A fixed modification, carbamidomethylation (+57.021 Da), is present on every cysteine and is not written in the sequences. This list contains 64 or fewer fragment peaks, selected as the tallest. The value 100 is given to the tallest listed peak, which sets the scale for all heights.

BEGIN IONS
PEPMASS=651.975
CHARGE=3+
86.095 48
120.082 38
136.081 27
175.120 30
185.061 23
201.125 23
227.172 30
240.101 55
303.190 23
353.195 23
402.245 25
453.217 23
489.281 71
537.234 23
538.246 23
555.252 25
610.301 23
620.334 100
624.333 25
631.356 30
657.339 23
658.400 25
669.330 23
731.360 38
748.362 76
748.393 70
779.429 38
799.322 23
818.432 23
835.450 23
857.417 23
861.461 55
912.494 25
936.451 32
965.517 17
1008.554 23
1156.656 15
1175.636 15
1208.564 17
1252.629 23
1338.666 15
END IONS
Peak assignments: {"Imm-L/I": 86.10, "Imm-F": 120.08, "y1": 175.12, "b2": 240.10, "y3": 402.25, "y4": 489.28, "b5-H2O": 537.23, "b5": 555.25, "y6-NH3": 731.36, "y6": 748.39, "b7-H2O": 799.32, "y7": 861.46, "y8": 1008.55, "y10": 1252.63}
Peptide candidates:
1) (-17.03)-QQLDSFDEFIQMSVQR (prob. 0.90)
Modified residues: cyclisation to pyroglutamate on the N-terminus
Theoretical neutral mass: 1952.8938 Da
Explained intensity: 42%
Bonds covered: 9 of 15
Source protein: DNA-directed RNA polymerase II subunit RPB2 (POLR2B, P30876)
Location: 42-57
Order taken from the database: Q1-Q2, L3-S5, D7-E8, Q11-M12, V14-Q15

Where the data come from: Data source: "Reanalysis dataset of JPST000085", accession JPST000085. Biological source: Homo sapiens. Proteolytic enzyme: trypsin. Mass spectrometer: TripleTOF 5600.